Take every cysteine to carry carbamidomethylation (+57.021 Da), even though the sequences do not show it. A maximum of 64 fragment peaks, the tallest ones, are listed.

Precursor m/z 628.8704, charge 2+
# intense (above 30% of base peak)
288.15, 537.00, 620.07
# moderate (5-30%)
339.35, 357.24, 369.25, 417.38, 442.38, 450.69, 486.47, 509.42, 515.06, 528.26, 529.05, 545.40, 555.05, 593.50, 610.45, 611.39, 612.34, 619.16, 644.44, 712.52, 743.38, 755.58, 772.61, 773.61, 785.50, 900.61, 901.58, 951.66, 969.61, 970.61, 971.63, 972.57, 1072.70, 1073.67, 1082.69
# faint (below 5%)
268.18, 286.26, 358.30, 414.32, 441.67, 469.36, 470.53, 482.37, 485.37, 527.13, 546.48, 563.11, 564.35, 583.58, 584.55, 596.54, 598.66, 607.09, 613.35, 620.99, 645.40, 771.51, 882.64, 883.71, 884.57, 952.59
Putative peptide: AITAQQVKELR
Confidence in the match: 99%
Theoretical neutral mass: 1255.7248 Da | Precursor mass error: +1.1 ppm | Bonds covered: 10 of 10 | Species: Bacillus subtilis | Neutral mass: 1255.726 Da | Residues the ladder does not order: none
Peak identities: 537.00 is y9++ | 620.07 is precursor-H2O++ | 288.15 is y2 | 969.61 is b9 | 772.61 is y6 | 900.61 is y7 | 1072.70 is y9 | 357.24 is b4 | 644.44 is y5 | 545.40 is y4 | 486.47 is y8++ | 417.38 is y3 | 970.61 is b9 13C | 971.63 is y8 | 1073.67 is y9 13C | 593.50 is y10++ | 901.58 is y7 13C | 773.61 is y6 13C | 972.57 is y8 13C | 951.66 is b9-H2O | 339.35 is b4-H2O | 712.52 is b7 | 1082.69 is b10 | 755.58 is y6-NH3 | 268.18 is b3-H2O | 546.48 is y4 13C | 485.37 is b5 | 613.35 is b6 | 645.40 is y5 13C | 358.30 is b4 13C | 286.26 is b3 | 882.64 is y7-H2O

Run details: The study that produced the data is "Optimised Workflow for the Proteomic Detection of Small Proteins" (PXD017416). This one is from Bacillus subtilis subsp. subtilis str. 168. Experimental condition: strain: 168 trp+; material: cells (intracellular proteins); extract: Arg-C digest; method: LTQ Orbitrap Elite, CID. Fragmentation: CID. The fragment scans are low resolution (about ±0.5 m/z).